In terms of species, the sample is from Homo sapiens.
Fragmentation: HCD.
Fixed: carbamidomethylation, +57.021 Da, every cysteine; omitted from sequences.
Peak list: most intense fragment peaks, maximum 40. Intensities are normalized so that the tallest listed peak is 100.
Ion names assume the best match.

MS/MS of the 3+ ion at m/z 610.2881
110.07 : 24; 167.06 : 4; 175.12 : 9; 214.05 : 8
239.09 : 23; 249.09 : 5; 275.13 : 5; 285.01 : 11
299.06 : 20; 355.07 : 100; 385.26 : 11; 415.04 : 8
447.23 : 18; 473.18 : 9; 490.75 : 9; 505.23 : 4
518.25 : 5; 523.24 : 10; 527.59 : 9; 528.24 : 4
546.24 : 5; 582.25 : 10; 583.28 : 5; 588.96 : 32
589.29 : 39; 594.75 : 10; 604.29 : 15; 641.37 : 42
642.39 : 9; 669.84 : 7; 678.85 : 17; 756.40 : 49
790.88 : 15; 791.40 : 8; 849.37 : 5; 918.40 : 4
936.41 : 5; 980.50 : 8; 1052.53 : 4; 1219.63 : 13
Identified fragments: 175.12 (y1 +R); 385.26 (y3 +PL); 641.37 (y6 +GAQ); 756.40 (y7 +D); 447.23 (y8²⁺ +H); 980.50 (y9 +S); 490.75 (y9²⁺); 1219.63 (y12 +PAA); 678.85 (y13²⁺ +H); 790.88 (y15²⁺ +SH); 527.59 (y15³⁺); 249.09 (b2 +TM[Oxidation]); 473.18 (b4 +SH); 849.37 (b8); 936.41 (b9 +S); 594.75 (b11²⁺ +HD); 669.84 (y13-H2O²⁺); 546.24 (b5-CH4SO); 918.40 (b9-H2O); 528.24 (b10-H2O²⁺); 588.96 (precursor-CH4SO³⁺); 604.29 (precursor-H2O³⁺); 275.13 (int. HH); 110.07 (imm H); 589.29 (precursor-CH4SO³⁺ M+1)
Call: TM[Oxidation]SHHPAASHDGAQPLR (prob. 0.99)
Molecular formula: C75H117N27O25S | Theoretical neutral mass: 1827.8435 Da | Intensity explained: 62% | Backbone bonds with an ion: 9 of 16 | Neutral mass: 1827.842 Da | Order not fixed by the main ion series: T1-M2, S3-H4, P6-A8, G12-Q14, P15-L16